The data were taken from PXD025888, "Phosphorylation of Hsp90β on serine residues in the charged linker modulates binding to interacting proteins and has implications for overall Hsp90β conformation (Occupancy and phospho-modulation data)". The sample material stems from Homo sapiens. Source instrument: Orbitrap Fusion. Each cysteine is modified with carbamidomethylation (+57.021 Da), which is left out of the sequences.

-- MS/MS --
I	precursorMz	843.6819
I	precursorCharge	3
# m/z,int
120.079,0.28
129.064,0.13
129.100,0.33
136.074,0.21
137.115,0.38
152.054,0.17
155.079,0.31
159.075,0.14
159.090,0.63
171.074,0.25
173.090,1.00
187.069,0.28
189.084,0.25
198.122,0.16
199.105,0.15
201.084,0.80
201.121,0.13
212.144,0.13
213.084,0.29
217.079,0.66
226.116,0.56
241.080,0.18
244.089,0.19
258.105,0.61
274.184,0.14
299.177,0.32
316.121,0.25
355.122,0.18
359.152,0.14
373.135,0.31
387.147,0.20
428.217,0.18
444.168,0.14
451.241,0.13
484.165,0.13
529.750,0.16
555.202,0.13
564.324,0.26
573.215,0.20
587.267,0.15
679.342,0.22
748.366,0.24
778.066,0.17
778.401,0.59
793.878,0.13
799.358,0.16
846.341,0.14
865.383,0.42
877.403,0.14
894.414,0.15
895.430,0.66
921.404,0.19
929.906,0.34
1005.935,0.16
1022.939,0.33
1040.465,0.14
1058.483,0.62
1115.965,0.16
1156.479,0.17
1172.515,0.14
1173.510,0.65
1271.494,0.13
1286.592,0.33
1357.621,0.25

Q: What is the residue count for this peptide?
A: Number of residues: 21.

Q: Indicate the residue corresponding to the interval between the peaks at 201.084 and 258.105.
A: The gap equals 57.021 and corresponds to glycine (G), which has a residue mass of 57.021.

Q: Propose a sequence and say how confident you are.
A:
1. AEGEWEDQEALDYFS[Phospho]DK[Label:13C(6)15N(2)]ESGK[Label:13C(6)15N(2)] [near certain, 99%]

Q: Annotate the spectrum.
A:
- F immonium, 120.079
- Y immonium, 136.074
- y1-H2O, 137.115
- internal EG-CO, 159.075
- W immonium, 159.090
- a2, 173.090
- internal EG, 187.069
- internal ES-CO, 189.084
- b2, 201.084
- y2, 212.144
- internal ES, 217.079
- internal DQ, 244.089
- b3, 258.105
- y3, 299.177
- internal EW, 316.121
- internal EDQ-H2O, 355.122
- a4, 359.152
- internal EDQ, 373.135
- b4, 387.147
- y4, 428.217
- internal DQEA, 444.168
- y9-H3PO4^2, 529.750
- b5-H2O, 555.202
- y5, 564.324
- b5, 573.215
- y10-H3PO4^2, 587.267
- y6, 679.342
- y7-H3PO4, 748.366
- y7, 846.341
- y15-H3PO4^2, 865.383
- y8-H3PO4, 895.430
- y16-H3PO4^2, 929.906
- y17-H3PO4^2, 1022.939
- y9-H3PO4, 1058.483
- y19-H3PO4^2, 1115.965
- y9, 1156.479
- y10-H3PO4, 1173.510
- y10, 1271.494
- y11-H3PO4, 1286.592
- y12-H3PO4, 1357.621

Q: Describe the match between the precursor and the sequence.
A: Calculated m/z 843.6819 implies an error of 0.0 ppm.

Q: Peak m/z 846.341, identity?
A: The peak at m/z 846.341 is the ion y7, which here means the last 7 residues (SDKESGK), charge 1+.